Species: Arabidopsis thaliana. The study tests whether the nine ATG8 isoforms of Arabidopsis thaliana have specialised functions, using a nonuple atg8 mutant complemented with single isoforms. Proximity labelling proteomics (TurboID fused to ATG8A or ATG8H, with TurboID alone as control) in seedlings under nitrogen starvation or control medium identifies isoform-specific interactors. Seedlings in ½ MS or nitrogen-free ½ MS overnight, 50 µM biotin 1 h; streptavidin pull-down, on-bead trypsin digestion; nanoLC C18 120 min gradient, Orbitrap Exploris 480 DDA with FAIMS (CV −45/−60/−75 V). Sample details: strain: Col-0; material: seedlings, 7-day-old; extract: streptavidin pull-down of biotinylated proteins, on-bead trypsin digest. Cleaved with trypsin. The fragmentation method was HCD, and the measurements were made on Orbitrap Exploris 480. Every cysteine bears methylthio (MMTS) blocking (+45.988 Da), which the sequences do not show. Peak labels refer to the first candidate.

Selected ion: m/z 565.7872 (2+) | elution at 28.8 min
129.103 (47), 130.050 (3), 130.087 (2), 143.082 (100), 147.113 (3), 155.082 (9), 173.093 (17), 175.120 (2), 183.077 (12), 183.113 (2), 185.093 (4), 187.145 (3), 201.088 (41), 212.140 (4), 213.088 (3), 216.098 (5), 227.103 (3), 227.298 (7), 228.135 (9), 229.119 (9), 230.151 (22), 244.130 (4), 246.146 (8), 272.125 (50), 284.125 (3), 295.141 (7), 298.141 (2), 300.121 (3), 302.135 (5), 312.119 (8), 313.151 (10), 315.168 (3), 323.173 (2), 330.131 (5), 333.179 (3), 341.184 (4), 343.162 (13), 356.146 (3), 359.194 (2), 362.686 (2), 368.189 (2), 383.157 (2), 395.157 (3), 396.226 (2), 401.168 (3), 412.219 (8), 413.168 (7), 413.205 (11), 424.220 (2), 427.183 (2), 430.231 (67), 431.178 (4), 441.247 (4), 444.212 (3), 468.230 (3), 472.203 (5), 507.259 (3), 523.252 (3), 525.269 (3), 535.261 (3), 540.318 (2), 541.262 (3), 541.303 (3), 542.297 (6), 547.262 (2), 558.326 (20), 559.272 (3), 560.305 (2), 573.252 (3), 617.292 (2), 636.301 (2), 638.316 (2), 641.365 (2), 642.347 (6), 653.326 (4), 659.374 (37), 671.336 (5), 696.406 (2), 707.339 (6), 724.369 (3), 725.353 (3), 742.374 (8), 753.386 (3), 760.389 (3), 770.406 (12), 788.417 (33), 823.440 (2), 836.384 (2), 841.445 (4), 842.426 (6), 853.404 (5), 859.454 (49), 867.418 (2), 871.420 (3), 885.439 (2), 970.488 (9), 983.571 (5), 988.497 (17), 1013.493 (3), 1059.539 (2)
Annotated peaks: y2 +QV at 246.146, y3 +S at 333.179, y4 +P at 430.231, y5 +K at 558.326, y6 +T at 659.374, y7 +E at 788.417, y8 +A at 859.454, y9 +E at 988.497, y10 +A at 1059.539, b2 +AA at 143.082, b3 +E at 272.125, b4 +A at 343.162, b5 +E at 472.203, b6 +T at 573.252, b9 +KPS at 885.439, b10 +Q at 1013.493, y2-H2O at 228.135, y2-NH3 at 229.119, y3-H2O at 315.168, y4-H2O at 412.219, y4-NH3 at 413.205, y5-H2O at 540.318, y5-NH3 at 541.303, y6-H2O at 641.365, y6-NH3 at 642.347, y7-H2O at 770.406, y8-H2O at 841.445, y8-NH3 at 842.426, y9-H2O at 970.488, b9-H2O at 867.418, a3 at 244.130, a5 at 444.212, int(AE-CO) at 173.093, int(AE-H2O) at 183.077, int(PS) at 185.093, int(AE) at 201.088, int(TK-H2O) at 212.140, int(SQ) at 216.098, int(TK) at 230.151, int(AET-H2O) at 284.125, int(PSQ-H2O) at 295.141, int(AET) at 302.135, int(EAE-H2O) at 312.119, int(PSQ) at 313.151, int(EAE) at 330.131, int(ETK-H2O) at 341.184, int(ETK) at 359.194, int(AEAE) at 401.168, int(EAET) at 431.178, int(KPSQ) at 441.247
Top candidate: AAEAETKPSQV - 99%
Elemental formula: C47H79N13O19
Error: -1.5 ppm
Intensity explained: 76%
Backbone bonds with an ion: 10 of 10
Neutral mass: 1129.560 Da
Order not shown by the fragments: none